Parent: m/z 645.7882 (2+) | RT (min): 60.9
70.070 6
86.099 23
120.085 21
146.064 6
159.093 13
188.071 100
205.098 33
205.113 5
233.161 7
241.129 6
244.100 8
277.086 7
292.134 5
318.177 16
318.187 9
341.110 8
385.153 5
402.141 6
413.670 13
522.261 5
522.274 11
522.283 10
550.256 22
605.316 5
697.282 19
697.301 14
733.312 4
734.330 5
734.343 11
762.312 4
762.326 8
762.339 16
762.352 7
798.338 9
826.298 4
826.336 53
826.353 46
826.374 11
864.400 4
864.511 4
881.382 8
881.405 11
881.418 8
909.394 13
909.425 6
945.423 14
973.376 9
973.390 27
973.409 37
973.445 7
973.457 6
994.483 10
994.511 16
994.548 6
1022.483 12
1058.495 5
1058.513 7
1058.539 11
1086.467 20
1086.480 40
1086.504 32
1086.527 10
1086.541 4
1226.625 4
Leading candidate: RETYM(ox)EFLW
ID confidence: 0.90
Alternative assignments: none
Formula: C60H83N13O17S | Precursor mass error: -10.2 ppm | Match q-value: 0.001 | Organism: Homo sapiens | Neutral mass: 1289.562 Da
Assignments: 86.099: imm(L/I) | 159.093: imm(W) | 205.098: y1 | 318.177: y2 | 413.670: b6++ | 522.261: a4 | 550.256: b4 | 697.301: b5 | 762.339: b6-CH4SO | 798.338: a6 | 826.336: b6 | 945.423: a7 | 973.409: b7 | 1022.483: b8-CH4SO | 1058.495: a8 | 1086.504: b8

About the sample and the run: Biological source: Homo sapiens. The sample: strain: LCL 721.220; material: B-lymphoblast cell line; genotype: HLA-B*44:05 W147A mutant with tapasin; extract: MHC class I immunoaffinity purified peptides, acid eluted; fraction: 4. Prep note: protease digestion skipped. Note that the instrument was TripleTOF 5600.